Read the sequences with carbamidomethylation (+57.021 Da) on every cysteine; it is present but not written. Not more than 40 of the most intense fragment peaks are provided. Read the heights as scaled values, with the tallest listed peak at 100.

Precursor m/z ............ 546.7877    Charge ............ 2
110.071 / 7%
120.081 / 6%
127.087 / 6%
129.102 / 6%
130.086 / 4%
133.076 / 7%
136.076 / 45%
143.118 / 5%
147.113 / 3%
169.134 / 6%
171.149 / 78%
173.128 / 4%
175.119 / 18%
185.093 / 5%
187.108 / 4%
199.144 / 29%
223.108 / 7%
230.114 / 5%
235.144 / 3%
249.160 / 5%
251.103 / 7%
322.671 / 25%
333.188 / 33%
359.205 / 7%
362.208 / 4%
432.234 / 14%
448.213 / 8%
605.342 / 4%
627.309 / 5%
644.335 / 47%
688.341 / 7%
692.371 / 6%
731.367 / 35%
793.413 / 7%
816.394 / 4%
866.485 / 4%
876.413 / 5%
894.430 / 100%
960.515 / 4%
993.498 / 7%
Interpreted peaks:
- 175.119: y1+
- 333.188: y3+
- 448.213: y4+
- 644.335: y6+
- 322.671: y6++
- 731.367: y7+
- 894.430: y8+
- 993.498: y9+
- 199.144: b2+
- 362.208: b3+
- 627.309: y6-NH3+
- 876.413: y8-H2O+
- 171.149: a2+
- 185.093: int(SP)
- 223.108: int(YS-CO)
- 251.103: int(YS)
- 136.076: immonium Y
Peptide: VVYSPVDGTR
ID confidence: 0.99
Mods: none
Formula: C48H77N13O16
Precursor error: -0.3 ppm
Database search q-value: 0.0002
Taxon: Homo sapiens
Neutral mass: 1091.561 Da

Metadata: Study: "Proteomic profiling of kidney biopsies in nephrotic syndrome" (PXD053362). organism=Homo sapiens. The sample: material: laser-microdissected kidney biopsy tissue (FFPE); clinical group: idiopathic nephrotic syndrome. enzyme=trypsin. For these measurements the instrument was Orbitrap Exploris 480 and fragmentation was done by HCD.